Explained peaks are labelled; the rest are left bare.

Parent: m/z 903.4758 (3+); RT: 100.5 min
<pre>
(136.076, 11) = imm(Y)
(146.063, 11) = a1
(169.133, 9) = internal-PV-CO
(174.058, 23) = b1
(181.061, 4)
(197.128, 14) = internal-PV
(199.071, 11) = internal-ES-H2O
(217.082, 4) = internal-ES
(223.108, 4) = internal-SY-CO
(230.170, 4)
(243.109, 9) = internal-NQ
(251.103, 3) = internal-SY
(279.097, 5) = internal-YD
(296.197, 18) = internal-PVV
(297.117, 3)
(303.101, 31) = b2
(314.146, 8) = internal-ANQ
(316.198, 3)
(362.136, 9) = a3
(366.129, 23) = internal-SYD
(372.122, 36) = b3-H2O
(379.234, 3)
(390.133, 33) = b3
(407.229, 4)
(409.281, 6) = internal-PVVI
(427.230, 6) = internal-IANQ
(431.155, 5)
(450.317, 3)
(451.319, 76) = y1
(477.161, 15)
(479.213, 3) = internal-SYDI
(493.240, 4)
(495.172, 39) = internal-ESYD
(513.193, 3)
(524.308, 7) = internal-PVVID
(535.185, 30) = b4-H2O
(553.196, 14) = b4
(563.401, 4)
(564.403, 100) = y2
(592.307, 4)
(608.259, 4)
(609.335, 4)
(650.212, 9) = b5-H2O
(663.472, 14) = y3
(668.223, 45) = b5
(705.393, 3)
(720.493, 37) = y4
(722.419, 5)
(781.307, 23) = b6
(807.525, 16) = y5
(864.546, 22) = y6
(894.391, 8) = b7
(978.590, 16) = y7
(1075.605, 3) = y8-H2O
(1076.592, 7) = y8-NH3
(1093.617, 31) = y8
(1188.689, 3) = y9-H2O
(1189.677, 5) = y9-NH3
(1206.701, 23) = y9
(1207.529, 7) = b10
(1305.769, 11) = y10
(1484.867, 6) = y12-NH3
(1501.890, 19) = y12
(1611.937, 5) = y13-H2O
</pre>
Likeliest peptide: [+42.0106]-MESYDIIANQPVVIDNGSGVIK[+304.2071] (99%)
Molecular formula: C113[13C]7H195N27[15N]2O39S; Matched intensity: 92%; Order taken from the database: A8-Q10, P11-V12

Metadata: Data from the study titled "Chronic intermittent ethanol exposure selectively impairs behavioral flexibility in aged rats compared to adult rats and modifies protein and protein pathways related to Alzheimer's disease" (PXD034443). The sample was sourced from Rattus norvegicus. Recorded for this sample: material: hippocampus; time: young adult (8 weeks old at start); tmt mix: ethanol gavage and water gavage rats; fraction: 18. The protease used was trypsin. Data were collected on Q Exactive HF.